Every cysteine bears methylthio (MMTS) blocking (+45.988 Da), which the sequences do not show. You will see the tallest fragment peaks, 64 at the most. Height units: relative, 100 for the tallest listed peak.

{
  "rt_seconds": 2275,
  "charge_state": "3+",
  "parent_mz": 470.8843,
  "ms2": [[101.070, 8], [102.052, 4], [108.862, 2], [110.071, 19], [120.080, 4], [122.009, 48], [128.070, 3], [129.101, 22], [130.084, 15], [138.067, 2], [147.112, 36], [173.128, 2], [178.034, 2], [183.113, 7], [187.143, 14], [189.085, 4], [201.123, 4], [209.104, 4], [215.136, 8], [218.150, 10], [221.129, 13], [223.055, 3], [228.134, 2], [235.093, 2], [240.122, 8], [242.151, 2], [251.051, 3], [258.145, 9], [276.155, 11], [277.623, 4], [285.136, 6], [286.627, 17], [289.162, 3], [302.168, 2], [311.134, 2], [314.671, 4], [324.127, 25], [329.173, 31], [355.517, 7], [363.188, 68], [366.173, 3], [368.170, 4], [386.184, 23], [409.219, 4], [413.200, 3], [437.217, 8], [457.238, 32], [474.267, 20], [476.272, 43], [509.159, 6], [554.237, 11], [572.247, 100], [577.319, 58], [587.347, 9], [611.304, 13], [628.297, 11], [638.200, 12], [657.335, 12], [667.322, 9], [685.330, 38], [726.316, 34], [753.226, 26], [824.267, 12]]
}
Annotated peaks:
110.071 imm H
120.080 imm F
129.101 y(1)-H2O
147.112 y(1)
173.128 internal LS-CO
183.113 internal LS-H2O
201.123 internal LS
209.104 internal HA
221.129 a(2)
251.051 internal CT
258.145 y(2)-H2O
276.155 y(2)
277.623 b(5)-H2O^2+
285.136 internal FH
286.627 b(5)^2+
289.162 y(5)^2+
302.168 internal TLS
363.188 y(3)
368.170 b(3)-H2O
386.184 b(3)
437.217 internal HADI
476.272 y(4)
554.237 b(5)-H2O
572.247 b(5)
577.319 y(5)
657.335 a(6)
667.322 b(6)-H2O
685.330 b(6)
726.316 y(6)
Proposed sequence: TFHADICTLSEK [secure, 99%]
Mods: only the fixed ones
Elemental formula: C60H95N15O20S2
Monoisotopic mass: 1409.6319 Da
Precursor mass error: -0.6 ppm
Intensity explained: 62%
Protein: Albumin (ALB, P02768)
Residues: 532-543
Species: Homo sapiens
Measured neutral mass: 1409.631 Da
Cleavage: one end was not made by the enzyme

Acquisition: The sample is from Homo sapiens. The sample: material: amniotic fluid. The digestion used trypsin. Mass spectrometer: Orbitrap Exploris 480.